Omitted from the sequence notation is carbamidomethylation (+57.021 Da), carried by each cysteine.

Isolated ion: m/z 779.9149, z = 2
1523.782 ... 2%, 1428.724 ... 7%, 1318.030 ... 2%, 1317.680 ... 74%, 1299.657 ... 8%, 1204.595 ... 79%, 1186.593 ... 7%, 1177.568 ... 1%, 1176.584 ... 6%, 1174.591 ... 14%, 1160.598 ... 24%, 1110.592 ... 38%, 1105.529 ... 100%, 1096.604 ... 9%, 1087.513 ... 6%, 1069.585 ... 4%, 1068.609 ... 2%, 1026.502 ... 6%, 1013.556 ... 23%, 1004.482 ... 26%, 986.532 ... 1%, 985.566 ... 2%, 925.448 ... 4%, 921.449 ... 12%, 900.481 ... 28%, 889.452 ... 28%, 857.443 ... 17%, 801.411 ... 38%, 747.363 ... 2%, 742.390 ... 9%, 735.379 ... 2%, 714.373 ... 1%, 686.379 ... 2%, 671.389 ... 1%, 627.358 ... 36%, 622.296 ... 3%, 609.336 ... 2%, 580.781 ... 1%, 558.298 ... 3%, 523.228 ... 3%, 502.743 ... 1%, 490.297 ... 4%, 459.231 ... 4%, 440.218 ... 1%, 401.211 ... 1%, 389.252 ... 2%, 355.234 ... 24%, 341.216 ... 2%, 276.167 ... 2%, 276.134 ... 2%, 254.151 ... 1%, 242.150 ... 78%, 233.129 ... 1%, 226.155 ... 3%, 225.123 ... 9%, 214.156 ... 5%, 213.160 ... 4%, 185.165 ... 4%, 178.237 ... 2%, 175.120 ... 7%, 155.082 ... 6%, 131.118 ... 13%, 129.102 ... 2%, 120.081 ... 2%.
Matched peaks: 1105.529 y9; 1204.595 y10; 242.150 b2; 1317.680 y11; 627.358 y5; 889.452 y7; 1004.482 y8; 355.234 b3; 225.123 b2-NH3; 742.390 y6; 1428.724 y12-NH3; 175.120 y1; 1186.593 y10-H2O; 1087.513 y9-H2O; 214.156 a2; 490.297 y4; 213.160 int. IV; 185.165 int. IV-CO; 389.252 y3; 120.081 Imm-F; 276.167 y2; 714.373 y12-H2O 2+; 502.743 y8 2+
Possible sequences:
#1 LQIVTDFDHTLTR | 0.99
Precursor mass error: +0.1 ppm; Matched intensity: 63%; Cleavages seen: 11 of 12; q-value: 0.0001

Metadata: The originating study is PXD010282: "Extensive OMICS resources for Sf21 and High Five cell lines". Species listed for the study: Spodoptera frugiperda and Trichoplusia ni. Sample conditions: strain: High Five; material: cells; extract: tryptic peptides, high pH reversed-phase prefractionated; method: MaxQuant Andromeda peak list, HCD FTMS. Enzyme: trypsin. Processing: isotope clusters collapsed and converted to charge 1; other peaks left as measured.